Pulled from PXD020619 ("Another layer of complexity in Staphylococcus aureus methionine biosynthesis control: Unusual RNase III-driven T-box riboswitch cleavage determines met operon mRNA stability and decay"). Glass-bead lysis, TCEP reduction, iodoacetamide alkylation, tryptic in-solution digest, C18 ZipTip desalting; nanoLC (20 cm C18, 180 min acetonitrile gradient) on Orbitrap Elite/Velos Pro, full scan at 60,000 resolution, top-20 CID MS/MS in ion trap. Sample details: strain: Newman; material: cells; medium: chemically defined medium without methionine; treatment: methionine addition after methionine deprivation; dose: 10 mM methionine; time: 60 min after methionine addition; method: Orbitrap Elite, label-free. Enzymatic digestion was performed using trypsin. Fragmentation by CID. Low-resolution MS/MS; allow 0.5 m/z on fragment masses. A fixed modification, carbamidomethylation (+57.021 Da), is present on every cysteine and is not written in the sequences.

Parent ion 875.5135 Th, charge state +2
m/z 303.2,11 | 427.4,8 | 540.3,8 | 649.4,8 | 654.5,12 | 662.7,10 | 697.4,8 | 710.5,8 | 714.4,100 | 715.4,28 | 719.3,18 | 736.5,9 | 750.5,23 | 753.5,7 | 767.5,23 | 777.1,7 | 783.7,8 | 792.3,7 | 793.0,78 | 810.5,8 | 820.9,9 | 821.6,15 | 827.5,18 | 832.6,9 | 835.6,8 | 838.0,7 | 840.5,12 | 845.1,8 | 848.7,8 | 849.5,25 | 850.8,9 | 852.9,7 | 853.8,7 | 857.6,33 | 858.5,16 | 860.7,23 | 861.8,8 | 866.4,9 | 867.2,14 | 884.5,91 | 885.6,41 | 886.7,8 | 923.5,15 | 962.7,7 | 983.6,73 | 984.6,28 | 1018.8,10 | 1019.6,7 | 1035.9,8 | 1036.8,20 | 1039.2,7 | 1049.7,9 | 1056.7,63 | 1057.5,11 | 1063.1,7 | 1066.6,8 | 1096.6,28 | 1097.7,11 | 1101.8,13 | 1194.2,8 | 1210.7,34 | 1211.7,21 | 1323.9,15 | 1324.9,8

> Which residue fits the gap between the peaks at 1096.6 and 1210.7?
The spacing comes out at 114.1. That corresponds to asparagine (N), residue mass 114.0.

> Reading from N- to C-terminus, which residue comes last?
Arginine [R].

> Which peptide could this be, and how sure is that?
ALEILNLVGLPNAEKR
P(correct): 99%

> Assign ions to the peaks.
y2 (303.2) | y6 (714.4) | y7 (827.5) | y8 (884.5) | y9 (983.6) | y10 (1096.6) | y11 (1210.7) | y12 (1323.9) | y12²⁺ (662.7) | y13²⁺ (719.3) | y14²⁺ (783.7) | y15²⁺ (840.5) | b4 (427.4) | b5 (540.3) | b6 (654.5) | b7 (767.5) | b9 (923.5) | b10 (1036.8) | y6-NH3 (697.4) | y7-NH3 (810.5) | b7-NH3 (750.5) | b8-NH3 (849.5) | y6 iso1 (715.4) | y8 iso1 (885.6) | y9 iso1 (984.6) | y10 iso1 (1097.7) | y11 iso1 (1211.7) | y12 iso1 (1324.9)